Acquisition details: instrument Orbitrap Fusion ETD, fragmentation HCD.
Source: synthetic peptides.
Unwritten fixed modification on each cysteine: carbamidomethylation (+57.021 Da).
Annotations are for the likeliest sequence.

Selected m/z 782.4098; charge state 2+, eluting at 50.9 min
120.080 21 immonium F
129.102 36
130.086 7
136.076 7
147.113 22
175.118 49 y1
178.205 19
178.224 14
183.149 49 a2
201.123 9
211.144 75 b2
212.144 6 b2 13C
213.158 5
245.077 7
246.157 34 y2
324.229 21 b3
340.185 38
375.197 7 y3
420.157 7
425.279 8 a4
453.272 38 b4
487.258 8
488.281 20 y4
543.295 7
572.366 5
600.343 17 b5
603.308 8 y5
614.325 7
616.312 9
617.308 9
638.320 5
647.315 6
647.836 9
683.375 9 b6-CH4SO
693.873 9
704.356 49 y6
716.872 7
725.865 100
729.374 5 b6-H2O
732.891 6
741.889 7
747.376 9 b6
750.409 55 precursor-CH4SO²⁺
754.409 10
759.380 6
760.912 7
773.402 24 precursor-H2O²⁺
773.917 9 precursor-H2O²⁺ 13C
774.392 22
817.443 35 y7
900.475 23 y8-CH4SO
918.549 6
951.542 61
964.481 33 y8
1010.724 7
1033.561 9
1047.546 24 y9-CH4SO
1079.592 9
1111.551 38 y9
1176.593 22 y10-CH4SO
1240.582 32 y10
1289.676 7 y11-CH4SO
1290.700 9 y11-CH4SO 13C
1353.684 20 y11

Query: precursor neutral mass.
1562.805 Da, calculated as (m/z − 1.00728) × 2.

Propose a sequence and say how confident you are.
PLLEFM(ox)ITDLEAR
Match confidence: 99%

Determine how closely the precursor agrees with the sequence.
The m/z calculates to 782.4080, so the error is +2.3 ppm.

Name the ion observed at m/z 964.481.
The ion y8 gives the peak at m/z 964.481; it corresponds to the last 8 residues (MITDLEAR), charge 1+.

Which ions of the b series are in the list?
b2, b3, b4, b5 and b6.

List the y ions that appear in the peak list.
y1, y2, y3, y4, y5, y6, y7, y8, y9, y10 and y11.